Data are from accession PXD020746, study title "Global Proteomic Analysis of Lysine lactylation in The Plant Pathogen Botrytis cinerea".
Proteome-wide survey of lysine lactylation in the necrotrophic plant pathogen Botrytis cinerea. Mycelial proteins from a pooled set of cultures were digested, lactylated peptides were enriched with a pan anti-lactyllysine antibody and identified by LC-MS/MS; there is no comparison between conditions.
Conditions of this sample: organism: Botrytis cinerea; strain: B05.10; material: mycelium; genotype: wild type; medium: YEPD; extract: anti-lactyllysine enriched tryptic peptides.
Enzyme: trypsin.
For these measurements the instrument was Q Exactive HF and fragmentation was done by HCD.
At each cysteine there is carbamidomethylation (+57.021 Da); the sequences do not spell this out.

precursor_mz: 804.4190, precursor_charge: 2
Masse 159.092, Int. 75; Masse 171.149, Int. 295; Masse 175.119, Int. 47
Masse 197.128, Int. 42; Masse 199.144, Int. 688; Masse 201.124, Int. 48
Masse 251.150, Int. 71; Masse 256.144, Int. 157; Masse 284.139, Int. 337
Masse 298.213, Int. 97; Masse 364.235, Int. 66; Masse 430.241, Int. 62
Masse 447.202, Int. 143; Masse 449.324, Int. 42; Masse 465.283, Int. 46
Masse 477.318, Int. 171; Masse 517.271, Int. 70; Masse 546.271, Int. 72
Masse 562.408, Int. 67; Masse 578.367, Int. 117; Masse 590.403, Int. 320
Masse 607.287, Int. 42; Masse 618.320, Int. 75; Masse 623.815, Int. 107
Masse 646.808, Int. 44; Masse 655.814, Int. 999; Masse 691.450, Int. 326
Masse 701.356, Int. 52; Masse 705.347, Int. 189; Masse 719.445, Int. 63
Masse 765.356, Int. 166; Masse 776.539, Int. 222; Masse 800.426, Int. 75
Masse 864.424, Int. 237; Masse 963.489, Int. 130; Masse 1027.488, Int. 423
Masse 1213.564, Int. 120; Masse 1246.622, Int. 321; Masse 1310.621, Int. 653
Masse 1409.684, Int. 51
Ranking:
1) VVVPWYVM(ox)TSGPTR | very strong
Modified residues: oxidation on M8
Calculated mass: 1606.8177 Da
Mass error: +3.5 ppm
Explained intensity: 79%
Cleavages seen: 10 of 13
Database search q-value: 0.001
Precursor neutral mass: 1606.823 Da
Order taken from the database: G11-T13
Fragment matches:
Masse 159.092, Int. 75 "immonium W"; Masse 171.149, Int. 295 "a2"; Masse 175.119, Int. 47 "y1"
Masse 197.128, Int. 42 "internal-VP"; Masse 199.144, Int. 688 "b2"; Masse 201.124, Int. 48 "?"
Masse 251.150, Int. 71 "?"; Masse 256.144, Int. 157 "internal-PW-CO"; Masse 284.139, Int. 337 "internal-PW"
Masse 298.213, Int. 97 "b3"; Masse 364.235, Int. 66 "?"; Masse 430.241, Int. 62 "y4"
Masse 447.202, Int. 143 "internal-PWY"; Masse 449.324, Int. 42 "?"; Masse 465.283, Int. 46 "?"
Masse 477.318, Int. 171 "?"; Masse 517.271, Int. 70 "y5"; Masse 546.271, Int. 72 "internal-VPWY"
Masse 562.408, Int. 67 "?"; Masse 578.367, Int. 117 "?"; Masse 590.403, Int. 320 "?"
Masse 607.287, Int. 42 "y10(2+)"; Masse 618.320, Int. 75 "y6"; Masse 623.815, Int. 107 "y11-CH4SO(2+)"
Masse 646.808, Int. 44 "y11-H2O(2+)"; Masse 655.814, Int. 999 "y11(2+)"; Masse 691.450, Int. 326 "?"
Masse 701.356, Int. 52 "y7-CH4SO"; Masse 705.347, Int. 189 "y12(2+)"; Masse 719.445, Int. 63 "?"
Masse 765.356, Int. 166 "y7"; Masse 776.539, Int. 222 "?"; Masse 800.426, Int. 75 "y8-CH4SO"
Masse 864.424, Int. 237 "y8"; Masse 963.489, Int. 130 "y9-CH4SO"; Masse 1027.488, Int. 423 "y9"
Masse 1213.564, Int. 120 "y10"; Masse 1246.622, Int. 321 "y11-CH4SO"; Masse 1310.621, Int. 653 "y11"
Masse 1409.684, Int. 51 "y12"